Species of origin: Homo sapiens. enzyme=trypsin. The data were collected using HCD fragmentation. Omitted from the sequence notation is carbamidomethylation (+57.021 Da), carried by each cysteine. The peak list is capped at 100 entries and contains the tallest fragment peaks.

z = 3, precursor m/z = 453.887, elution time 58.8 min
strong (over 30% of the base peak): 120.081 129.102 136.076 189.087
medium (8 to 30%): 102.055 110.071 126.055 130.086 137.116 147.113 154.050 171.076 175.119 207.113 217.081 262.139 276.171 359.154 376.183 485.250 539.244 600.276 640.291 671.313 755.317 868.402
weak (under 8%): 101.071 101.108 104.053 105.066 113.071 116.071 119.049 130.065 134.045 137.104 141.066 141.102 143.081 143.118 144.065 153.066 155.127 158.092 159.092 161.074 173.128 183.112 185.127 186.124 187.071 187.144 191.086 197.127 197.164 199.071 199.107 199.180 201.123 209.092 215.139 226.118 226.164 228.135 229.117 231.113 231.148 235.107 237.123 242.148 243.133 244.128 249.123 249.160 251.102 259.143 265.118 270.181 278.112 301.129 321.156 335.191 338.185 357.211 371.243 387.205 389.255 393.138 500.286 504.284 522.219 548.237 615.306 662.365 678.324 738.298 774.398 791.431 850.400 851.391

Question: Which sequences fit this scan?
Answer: SEFKLN[Deamidated]TYNDK (confidence 99%)

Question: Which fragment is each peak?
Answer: {"immonium K": 101.108, "immonium E": 102.055, "immonium F": 120.081, "y1-H2O+": 129.102, "y1-NH3+": 130.086, "immonium Y": 136.076, "y1+": 147.113, "a2+": 189.087, "b2-H2O+": 199.071, "b2+": 217.081, "y2-H2O+": 244.128, "y2+": 262.139, "KLN[Deamidated] internal": 357.211, "y3-NH3+": 359.154, "y3+": 376.183, "FKL internal": 389.255, "YND internal": 393.138, "FKLN[Deamidated] internal": 504.284, "y4-NH3+": 522.219, "y4+": 539.244, "y5+": 640.291, "y6-NH3+": 738.298, "y6+": 755.317, "y7+": 868.402}